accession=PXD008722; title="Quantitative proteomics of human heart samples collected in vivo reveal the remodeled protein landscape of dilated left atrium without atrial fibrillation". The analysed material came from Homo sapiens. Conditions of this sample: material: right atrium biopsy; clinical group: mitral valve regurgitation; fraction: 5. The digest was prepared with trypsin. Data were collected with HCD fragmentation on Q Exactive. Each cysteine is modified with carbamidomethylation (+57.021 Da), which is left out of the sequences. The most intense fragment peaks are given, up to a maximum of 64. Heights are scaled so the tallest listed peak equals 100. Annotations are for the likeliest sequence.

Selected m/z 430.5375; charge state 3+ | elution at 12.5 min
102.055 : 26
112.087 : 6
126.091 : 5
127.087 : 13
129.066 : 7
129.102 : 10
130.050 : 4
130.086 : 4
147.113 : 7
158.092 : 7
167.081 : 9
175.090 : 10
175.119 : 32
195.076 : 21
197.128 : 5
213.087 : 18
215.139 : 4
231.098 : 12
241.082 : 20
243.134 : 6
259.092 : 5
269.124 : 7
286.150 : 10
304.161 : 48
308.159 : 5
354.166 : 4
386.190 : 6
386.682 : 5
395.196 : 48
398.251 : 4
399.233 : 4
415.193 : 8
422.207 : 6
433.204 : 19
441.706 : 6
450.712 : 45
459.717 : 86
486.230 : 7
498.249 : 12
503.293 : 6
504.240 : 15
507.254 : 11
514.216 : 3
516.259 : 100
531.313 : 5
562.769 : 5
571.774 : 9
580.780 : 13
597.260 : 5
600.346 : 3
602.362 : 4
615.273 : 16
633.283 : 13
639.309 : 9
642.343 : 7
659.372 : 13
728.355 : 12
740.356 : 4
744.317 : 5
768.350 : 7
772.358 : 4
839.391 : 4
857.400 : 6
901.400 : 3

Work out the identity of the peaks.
{"y8²⁺": 516.259, "y7²⁺": 459.717, "y6²⁺": 395.196, "y2": 304.161, "y7-H2O²⁺": 450.712, "y1": 175.119, "a1": 102.055, "b2-H2O": 241.082, "y3": 433.204, "y5-H2O": 615.273, "y4": 504.240, "y5": 633.283, "y9²⁺": 580.780, "a2": 231.098, "y8-H2O²⁺": 507.254, "y2-H2O": 286.150, "y9-H2O²⁺": 571.774, "b5-H2O": 639.309, "y3-H2O": 415.193, "b6-H2O": 768.350, "y4-H2O": 486.230, "y1-NH3": 158.092, "y6-H2O²⁺": 386.190, "b7": 857.400, "immonium R-NH3": 112.087, "internal EL": 243.134, "b2": 259.092, "y6-NH3²⁺": 386.682, "internal EL-CO": 215.139, "internal LER": 399.233, "b7-H2O": 839.391, "y6-NH3": 772.358, "b3-H2O": 354.166, "y7-NH3": 901.400}

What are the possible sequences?
Q(+0.98)ELEREAEER, probability 99%